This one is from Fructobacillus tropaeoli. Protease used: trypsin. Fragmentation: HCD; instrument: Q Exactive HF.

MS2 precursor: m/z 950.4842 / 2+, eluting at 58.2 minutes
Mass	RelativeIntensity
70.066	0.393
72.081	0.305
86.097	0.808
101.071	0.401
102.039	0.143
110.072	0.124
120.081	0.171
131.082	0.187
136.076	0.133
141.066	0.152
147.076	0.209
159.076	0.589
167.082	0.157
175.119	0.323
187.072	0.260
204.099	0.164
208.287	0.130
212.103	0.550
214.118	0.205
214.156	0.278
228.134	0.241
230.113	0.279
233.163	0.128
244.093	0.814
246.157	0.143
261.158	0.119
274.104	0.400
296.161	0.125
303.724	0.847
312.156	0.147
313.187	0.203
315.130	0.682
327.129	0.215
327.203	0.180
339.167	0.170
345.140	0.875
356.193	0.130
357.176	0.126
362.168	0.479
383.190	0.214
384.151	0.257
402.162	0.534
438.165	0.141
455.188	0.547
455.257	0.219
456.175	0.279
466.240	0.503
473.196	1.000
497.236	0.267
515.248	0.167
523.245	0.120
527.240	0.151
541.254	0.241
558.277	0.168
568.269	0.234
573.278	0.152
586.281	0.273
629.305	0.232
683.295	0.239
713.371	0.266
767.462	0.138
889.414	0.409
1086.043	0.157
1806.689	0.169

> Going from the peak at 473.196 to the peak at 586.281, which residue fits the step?
The step is 113.085; leucine or isoleucine (L/I) has residue mass 113.084 and matches it.

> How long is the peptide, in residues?
17 residues long.

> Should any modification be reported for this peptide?
No reportable modification.

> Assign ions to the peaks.
Imm-P = 70.07; Imm-V = 72.08; Imm-L/I = 86.10; Imm-Q = 101.07; a2 = 131.08; Imm-Y = 136.08; b2-H2O = 141.07; b2 = 159.08; y1 = 175.12; internal AD = 187.07; b3-H2O = 212.10; internal NV = 214.12; internal IN = 228.13; b3 = 230.11; internal DQ = 244.09; y2 = 246.16; internal SAD = 274.10; internal NVV = 313.19; internal ADQ = 315.13; b4-H2O = 327.13; internal INV = 327.20; b4 = 345.14; internal QIN = 356.19; internal DQI = 357.18; internal SADQ = 402.16; b5-H2O = 455.19; b5-NH3 = 456.18; y4 = 466.24; b5 = 473.20; b6-H2O = 568.27; b6 = 586.28; y5 = 629.31; b7-NH3 = 683.30; y7 = 889.41

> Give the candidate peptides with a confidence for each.
- ASADQINVVLPYYGYAR | high

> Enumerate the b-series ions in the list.
b2, b3, b4, b5 and b6.

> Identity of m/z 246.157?
m/z 246.157 is labelled y2, which refers to the last 2 residues (AR), charge 1+.

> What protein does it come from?
Ribose-phosphate pyrophosphokinase (prsA, A0A3F3HGJ3), residues 82 to 98.

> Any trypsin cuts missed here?
There are none.